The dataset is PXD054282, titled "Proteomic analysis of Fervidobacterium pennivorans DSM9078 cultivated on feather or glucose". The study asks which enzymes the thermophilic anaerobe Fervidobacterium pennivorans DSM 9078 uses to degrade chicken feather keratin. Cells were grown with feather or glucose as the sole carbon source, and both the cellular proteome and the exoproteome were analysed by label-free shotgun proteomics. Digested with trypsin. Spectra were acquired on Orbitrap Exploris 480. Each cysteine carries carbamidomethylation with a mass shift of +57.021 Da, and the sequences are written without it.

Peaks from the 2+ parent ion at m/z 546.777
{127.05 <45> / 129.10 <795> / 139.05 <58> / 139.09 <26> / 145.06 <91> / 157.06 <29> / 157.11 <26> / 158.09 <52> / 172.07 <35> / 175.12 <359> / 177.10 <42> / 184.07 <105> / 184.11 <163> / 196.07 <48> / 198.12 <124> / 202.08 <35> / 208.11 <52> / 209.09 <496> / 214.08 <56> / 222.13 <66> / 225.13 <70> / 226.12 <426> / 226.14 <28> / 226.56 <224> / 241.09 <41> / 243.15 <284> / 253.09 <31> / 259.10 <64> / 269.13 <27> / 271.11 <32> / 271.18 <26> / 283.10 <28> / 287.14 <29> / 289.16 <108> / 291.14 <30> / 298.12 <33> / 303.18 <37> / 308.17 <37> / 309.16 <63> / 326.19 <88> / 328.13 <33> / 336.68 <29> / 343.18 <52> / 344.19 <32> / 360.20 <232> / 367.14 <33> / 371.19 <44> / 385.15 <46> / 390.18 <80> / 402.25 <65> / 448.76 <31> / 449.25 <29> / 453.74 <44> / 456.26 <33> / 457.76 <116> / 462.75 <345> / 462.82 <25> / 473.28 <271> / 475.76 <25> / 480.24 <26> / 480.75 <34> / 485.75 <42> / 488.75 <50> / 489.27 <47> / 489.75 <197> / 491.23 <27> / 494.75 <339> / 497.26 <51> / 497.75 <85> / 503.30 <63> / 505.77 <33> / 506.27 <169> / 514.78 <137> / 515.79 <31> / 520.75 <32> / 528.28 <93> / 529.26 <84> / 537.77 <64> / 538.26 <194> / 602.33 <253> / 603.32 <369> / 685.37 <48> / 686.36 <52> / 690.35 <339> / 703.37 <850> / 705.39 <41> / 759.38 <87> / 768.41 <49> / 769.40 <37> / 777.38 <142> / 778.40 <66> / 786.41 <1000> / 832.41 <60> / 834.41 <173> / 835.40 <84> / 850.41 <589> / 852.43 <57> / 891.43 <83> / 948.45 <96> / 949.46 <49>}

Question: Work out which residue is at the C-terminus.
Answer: Arginine (R)

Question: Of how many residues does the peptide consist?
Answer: It contains 9 residues.

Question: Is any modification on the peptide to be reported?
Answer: Yes, the peptide bears oxidation on M3.

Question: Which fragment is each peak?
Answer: 786.41 -> y7-CH4SO, 703.37 -> y6, 850.41 -> y7, 226.12 -> b2-NH3, 175.12 -> y1, 243.15 -> b2, 473.28 -> y4, 602.33 -> y5, 360.20 -> y3, 489.75 -> y8(2+), 538.26 -> p-NH3(2+), 514.78 -> p-CH4SO(2+), 457.76 -> y8-CH4SO(2+), 390.18 -> b3, 225.13 -> b2-H2O, 537.77 -> p-H2O(2+), 158.09 -> y1-NH3, 685.37 -> y6-H2O, 303.18 -> y2, 480.75 -> y8-H2O(2+), 456.26 -> y4-NH3, 491.23 -> b4, 157.11 -> y1-H2O

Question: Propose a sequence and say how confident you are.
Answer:
1. NKM(+15.99)TEIGQR | 0.99

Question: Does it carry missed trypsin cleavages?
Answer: Number missed: 1, directly after K2.